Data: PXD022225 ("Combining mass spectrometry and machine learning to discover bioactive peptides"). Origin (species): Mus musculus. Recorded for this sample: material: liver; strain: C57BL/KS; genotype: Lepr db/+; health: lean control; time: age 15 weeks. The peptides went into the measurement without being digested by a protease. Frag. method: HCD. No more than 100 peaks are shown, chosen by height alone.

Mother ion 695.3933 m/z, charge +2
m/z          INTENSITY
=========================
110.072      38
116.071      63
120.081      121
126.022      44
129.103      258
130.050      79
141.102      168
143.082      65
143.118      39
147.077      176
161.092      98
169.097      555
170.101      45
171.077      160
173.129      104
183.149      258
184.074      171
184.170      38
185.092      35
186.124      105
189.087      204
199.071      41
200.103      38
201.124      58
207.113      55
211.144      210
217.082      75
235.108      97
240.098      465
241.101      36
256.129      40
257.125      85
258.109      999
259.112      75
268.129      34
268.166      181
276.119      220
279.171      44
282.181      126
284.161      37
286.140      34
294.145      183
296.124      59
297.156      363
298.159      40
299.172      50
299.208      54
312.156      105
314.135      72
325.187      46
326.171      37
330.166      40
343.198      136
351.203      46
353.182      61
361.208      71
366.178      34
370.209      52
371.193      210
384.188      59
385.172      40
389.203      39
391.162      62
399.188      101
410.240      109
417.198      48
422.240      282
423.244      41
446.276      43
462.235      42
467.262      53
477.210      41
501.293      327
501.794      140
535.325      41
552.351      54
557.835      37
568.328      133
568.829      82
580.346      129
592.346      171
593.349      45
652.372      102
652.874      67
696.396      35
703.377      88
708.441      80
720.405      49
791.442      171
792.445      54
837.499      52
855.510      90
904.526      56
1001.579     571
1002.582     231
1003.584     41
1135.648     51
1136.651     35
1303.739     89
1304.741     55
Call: STSLPLAQGIKFQ
Assignment confidence: confident
PTMs: none
Calculated mass: 1388.7664 Da
Bonds covered: 11 of 12
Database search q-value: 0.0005
Annotation: 147.077 y1 +Q, 294.145 y2 +F, 422.240 y3 +K, 535.325 y4 +I, 592.346 y5 +G, 720.405 y6 +Q, 791.442 y7 +A, 904.526 y8 +L, 1001.579 y9 +P, 501.293 y9++, 557.835 y10++ +L, 189.087 b2 +ST, 276.119 b3 +S, 389.203 b4 +L, 130.050 y1-NH3, 703.377 y6-NH3, 171.077 b2-H2O, 258.109 b3-H2O, 371.193 b4-H2O, 652.372 b7-H2O, 161.092 a2, 361.208 a4, 173.129 internal SL-CO, 183.149 internal LP-CO, 200.103 internal AQ, 201.124 internal SL, 211.144 internal LP, 257.125 internal AQG, 282.181 internal PLA, 299.172 internal QGI, 299.208 internal GIK, 370.209 internal LAQG, 410.240 internal PLAQ, 446.276 internal GIKF, 467.262 internal PLAQG, 580.346 internal PLAQGI, 120.081 immonium F, 259.112 b3-H2O 13C, 423.244 y3 13C, 501.794 y9++ 13C, 593.349 y5 13C, 792.445 y7 13C, 1002.582 y9 13C, 1003.584 y9 13C2